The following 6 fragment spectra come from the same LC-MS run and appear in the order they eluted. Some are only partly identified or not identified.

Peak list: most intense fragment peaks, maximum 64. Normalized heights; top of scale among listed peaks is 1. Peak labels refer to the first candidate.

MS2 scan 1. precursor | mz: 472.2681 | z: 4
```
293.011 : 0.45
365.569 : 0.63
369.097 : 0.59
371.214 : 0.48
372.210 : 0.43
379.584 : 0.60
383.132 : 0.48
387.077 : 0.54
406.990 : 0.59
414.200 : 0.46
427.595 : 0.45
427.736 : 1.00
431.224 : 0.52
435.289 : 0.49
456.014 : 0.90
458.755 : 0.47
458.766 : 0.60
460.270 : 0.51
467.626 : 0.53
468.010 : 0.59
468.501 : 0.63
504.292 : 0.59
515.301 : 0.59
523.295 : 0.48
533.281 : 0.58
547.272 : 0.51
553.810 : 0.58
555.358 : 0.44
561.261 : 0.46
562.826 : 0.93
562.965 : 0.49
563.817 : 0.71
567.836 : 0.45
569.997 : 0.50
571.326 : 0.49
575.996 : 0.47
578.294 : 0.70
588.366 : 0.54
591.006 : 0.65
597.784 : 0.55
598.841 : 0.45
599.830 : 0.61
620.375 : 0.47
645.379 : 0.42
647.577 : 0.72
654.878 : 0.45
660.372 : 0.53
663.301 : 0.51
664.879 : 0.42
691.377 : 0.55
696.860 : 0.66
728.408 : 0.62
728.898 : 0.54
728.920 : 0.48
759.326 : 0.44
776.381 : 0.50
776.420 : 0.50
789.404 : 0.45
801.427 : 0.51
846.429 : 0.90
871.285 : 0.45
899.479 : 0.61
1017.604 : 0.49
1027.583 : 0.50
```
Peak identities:
899.479  y7
1027.583  y8
562.826  y9(2+)
654.878  y11(2+)
728.408  y12(2+)
431.224  b4
578.294  b5
691.377  b6
414.200  b4-NH3
561.261  b5-NH3
468.010  parent-NH3(4+)
Proposed sequence: KSSQFLAPKAMKKMYK (0.90)

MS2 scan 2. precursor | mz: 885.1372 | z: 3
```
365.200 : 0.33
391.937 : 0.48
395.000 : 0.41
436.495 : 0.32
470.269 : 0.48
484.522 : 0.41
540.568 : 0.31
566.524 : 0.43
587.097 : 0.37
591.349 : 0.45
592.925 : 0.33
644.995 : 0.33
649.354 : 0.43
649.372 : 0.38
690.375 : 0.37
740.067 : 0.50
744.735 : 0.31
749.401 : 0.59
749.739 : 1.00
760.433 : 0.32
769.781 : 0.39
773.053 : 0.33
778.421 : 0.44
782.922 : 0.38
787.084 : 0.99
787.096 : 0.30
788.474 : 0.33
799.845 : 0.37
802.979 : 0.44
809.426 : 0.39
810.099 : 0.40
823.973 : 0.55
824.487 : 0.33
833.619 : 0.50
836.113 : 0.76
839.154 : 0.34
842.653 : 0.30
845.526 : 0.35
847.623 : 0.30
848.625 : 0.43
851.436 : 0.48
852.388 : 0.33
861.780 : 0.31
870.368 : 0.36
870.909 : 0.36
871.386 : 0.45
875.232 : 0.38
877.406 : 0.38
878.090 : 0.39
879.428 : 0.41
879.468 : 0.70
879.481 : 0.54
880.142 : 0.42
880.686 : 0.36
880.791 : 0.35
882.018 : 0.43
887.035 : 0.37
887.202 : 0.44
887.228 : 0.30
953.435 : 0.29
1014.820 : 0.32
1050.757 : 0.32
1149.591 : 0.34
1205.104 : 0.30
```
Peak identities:
1149.591  y20(2+)
809.426  y21(3+)
470.269  b4
649.372  b12(2+)
823.973  b15(2+)
1205.104  y21-NH3(2+)
879.468  parent-NH3(3+)
Proposed sequence: NIKNVAKTANKDHLVNAYNHLFE (0.60)

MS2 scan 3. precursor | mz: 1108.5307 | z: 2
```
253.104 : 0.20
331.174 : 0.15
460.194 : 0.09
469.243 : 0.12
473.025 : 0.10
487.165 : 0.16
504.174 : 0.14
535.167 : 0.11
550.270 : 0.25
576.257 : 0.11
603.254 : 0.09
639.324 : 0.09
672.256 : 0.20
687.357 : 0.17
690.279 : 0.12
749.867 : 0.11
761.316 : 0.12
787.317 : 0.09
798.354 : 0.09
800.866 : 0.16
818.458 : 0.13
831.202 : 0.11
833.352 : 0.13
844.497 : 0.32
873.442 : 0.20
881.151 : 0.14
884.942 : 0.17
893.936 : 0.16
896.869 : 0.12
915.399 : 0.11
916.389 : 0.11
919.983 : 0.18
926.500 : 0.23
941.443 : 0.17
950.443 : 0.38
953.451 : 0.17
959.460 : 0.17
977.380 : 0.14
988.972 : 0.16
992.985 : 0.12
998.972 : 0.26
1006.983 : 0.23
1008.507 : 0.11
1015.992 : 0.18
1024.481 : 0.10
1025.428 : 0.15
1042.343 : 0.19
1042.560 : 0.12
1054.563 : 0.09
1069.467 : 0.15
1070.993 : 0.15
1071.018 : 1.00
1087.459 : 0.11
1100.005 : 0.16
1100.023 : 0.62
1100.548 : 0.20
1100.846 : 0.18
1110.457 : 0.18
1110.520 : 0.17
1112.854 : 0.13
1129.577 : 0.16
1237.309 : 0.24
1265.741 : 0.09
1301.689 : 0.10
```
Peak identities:
1129.577  y11
1301.689  y13
603.254  b6
690.279  b7
787.317  b8
915.399  b9
1087.459  b11
950.443  b19(2+)
1006.983  b20(2+)
1071.018  b21(2+)
672.256  b7-H2O
1069.467  b11-H2O
941.443  b19-H2O(2+)
1100.023  parent-NH3(2+)
Proposed sequence: AVEDMGSPQTAKEGPSSLNLQG (0.90)

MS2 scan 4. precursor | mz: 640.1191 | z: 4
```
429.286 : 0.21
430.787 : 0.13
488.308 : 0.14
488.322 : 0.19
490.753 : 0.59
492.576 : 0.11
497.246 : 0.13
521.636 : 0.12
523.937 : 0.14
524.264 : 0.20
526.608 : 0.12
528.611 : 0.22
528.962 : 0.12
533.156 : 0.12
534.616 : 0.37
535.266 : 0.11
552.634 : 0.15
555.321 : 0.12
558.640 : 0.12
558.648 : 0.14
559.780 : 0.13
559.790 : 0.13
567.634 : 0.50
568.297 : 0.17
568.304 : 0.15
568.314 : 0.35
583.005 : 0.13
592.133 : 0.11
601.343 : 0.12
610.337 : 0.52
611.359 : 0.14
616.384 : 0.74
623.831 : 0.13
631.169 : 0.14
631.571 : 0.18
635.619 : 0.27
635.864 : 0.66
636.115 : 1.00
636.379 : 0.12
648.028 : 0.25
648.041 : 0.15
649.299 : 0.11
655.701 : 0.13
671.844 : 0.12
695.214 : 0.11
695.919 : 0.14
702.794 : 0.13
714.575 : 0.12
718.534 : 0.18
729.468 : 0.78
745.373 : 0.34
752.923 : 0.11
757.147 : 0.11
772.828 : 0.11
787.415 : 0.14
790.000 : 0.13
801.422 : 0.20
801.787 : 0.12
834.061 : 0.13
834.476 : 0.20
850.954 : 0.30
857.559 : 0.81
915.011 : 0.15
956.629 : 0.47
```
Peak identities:
488.322  y4
616.384  y5
729.468  y6
857.559  y7
429.286  y7(2+)
956.629  y8
490.753  b7(2+)
801.422  b12(2+)
534.616  b12(3+)
850.954  b13(2+)
567.634  b13(3+)
915.011  b14(2+)
610.337  b14(3+)
648.028  b15(3+)
671.844  b10-NH3(2+)
635.619  parent-H2O(4+)
635.864  parent-NH3(4+)
636.115  parent-NH3(4+) isotope
Proposed sequence: RLRYFEDHKNEIVKIQSLLR (0.90)

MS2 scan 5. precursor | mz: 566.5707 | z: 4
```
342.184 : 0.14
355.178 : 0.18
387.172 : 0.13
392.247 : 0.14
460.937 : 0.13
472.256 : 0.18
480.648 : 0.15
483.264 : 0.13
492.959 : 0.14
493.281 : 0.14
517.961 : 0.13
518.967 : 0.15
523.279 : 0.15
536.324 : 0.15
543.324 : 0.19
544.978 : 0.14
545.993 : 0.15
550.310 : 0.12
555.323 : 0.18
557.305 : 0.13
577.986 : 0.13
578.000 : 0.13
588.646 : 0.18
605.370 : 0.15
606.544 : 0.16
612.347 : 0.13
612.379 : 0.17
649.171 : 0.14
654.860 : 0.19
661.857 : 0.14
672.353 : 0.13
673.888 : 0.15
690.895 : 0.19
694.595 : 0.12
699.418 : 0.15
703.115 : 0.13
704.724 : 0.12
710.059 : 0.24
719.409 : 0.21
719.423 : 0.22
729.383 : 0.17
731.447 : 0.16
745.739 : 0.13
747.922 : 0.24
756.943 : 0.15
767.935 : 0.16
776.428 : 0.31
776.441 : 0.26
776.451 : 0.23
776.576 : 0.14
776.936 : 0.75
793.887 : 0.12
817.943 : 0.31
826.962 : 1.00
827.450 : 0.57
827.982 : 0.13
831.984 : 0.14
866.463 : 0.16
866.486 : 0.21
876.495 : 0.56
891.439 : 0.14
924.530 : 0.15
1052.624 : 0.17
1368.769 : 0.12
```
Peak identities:
924.530  y8
1052.624  y9
555.323  y10(2+)
690.895  y13(2+)
460.937  y13(3+)
719.409  y14(2+)
747.922  y15(2+)
776.428  y16(2+)
517.961  y16(3+)
826.962  y17(2+)
876.495  y18(2+)
342.184  b3
493.281  y4-H2O
767.935  y16-NH3(2+)
817.943  y17-H2O(2+)
661.857  b15-NH3(2+)
Proposed sequence: NQVAVVTGGGTGIGKAVSRELLH (0.90)

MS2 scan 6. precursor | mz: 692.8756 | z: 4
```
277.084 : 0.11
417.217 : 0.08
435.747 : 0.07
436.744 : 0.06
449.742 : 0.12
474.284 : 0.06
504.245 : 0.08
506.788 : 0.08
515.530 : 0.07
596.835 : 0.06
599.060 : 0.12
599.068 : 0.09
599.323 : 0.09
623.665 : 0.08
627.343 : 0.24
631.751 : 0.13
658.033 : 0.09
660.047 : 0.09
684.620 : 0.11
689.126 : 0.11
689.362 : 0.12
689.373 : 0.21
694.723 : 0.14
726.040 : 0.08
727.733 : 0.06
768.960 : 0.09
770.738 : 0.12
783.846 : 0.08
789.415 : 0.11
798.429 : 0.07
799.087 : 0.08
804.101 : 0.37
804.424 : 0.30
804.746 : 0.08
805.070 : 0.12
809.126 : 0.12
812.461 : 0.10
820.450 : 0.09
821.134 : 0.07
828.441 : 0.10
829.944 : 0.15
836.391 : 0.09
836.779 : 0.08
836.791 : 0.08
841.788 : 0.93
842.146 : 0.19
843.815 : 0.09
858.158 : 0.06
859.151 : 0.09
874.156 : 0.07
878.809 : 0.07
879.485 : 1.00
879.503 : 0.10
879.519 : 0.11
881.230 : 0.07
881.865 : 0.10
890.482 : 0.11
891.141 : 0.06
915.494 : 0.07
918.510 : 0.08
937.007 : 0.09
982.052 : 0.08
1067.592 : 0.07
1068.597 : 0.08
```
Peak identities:
829.944  y13(2+)
879.485  y14(2+)
890.482  y22(3+)
504.245  b4
449.742  b8(2+)
804.101  b20(3+)
841.788  b21(3+)
Proposed sequence: VM(ox)EKPSPLLVGREFVRQYYTLLN (0.90)

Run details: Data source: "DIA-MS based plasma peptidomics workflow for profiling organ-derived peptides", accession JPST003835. Derived from Mus musculus. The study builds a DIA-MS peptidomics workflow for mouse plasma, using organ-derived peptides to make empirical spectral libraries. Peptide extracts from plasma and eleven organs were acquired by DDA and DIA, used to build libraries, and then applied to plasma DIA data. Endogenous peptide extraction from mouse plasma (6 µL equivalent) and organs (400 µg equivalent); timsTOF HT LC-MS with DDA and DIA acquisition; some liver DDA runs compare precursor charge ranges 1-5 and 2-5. The experiment did not involve protease digestion of the sample. Which instrument? timsTOF HT.